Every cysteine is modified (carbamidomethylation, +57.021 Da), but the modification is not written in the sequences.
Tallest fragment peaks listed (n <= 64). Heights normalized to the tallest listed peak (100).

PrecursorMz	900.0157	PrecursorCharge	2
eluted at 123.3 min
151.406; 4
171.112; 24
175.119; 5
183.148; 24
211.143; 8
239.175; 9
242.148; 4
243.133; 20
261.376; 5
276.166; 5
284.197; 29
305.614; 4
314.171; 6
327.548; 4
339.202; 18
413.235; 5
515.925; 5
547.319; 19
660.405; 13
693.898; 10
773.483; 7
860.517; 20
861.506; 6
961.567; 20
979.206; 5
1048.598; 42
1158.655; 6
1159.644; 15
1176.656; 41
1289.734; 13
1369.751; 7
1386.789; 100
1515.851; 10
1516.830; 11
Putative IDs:
1. AVLEPIQSTSLIGTLTR (almost certain)
Elemental formula: C79H139N21O26
Error: -1.8 ppm
Matched intensity: 82%
Bonds covered: 13 of 16
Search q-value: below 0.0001
Protein match: Protein phosphatase 1 regulatory subunit 21 (PPP1R21, Q6ZMI0)
Order taken from the database: A1-V2, G13-L15
Peaks accounted for:
171.11: b2
175.12: y1
183.15: int. PI-CO
211.14: int. PI
242.15: int. IQ
243.13: int. LE
276.17: y2
284.20: b3
339.20: int. PIQ
413.24: b4
547.32: y5
660.41: y6
693.90: y13 2+
773.48: y7
860.52: y8
961.57: y9
1048.60: y10
1158.66: y11-H2O
1176.66: y11
1289.73: y12
1386.79: y13

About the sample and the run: Sample from Homo sapiens. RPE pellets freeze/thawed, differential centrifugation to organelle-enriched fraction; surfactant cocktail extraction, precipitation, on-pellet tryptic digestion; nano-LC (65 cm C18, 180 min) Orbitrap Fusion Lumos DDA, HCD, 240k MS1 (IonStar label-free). Recorded for this sample: material: retinal pigment epithelium, organelle-enriched fraction; clinical group: no AMD (Minnesota Grading System stage 1). enzyme=trypsin. The instrument was Orbitrap Fusion Lumos.